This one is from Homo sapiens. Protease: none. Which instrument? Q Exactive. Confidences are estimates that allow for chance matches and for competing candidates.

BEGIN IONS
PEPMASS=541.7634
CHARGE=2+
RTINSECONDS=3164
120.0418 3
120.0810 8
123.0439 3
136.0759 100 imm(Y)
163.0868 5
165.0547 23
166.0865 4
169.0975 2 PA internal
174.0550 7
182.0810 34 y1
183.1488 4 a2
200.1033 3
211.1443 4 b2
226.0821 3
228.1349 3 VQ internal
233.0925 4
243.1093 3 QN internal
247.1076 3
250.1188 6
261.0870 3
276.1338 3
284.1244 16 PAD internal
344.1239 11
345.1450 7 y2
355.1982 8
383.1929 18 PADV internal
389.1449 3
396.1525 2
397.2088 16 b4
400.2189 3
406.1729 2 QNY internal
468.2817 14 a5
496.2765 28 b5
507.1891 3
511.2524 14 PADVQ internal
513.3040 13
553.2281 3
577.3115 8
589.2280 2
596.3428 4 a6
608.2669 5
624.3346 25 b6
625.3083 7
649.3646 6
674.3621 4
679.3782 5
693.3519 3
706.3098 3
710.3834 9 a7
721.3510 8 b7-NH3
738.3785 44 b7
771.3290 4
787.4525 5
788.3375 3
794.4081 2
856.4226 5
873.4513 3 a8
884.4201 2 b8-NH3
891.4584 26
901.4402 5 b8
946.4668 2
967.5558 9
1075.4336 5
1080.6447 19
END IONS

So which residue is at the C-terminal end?
The residue is tyrosine (Y).

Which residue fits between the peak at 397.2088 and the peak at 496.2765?
Observed 99.0677, residue mass 99.0684, matched to valine (V).

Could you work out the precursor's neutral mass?
It comes to 1081.512 Da, via (m/z − 1.00728) × 2.

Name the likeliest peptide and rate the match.
LPADVQNYY (very strong)

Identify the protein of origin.
Protein SCAF11 (SCAF11, Q99590), residues 1154 to 1162.

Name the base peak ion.
For m/z 136.0759, the assignment is imm(Y): the immonium ion of tyrosine.

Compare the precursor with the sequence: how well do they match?
The calculated m/z comes out at 541.7613, for an error of +3.9 ppm.

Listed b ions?
b2, b4, b5, b6, b7 and b8.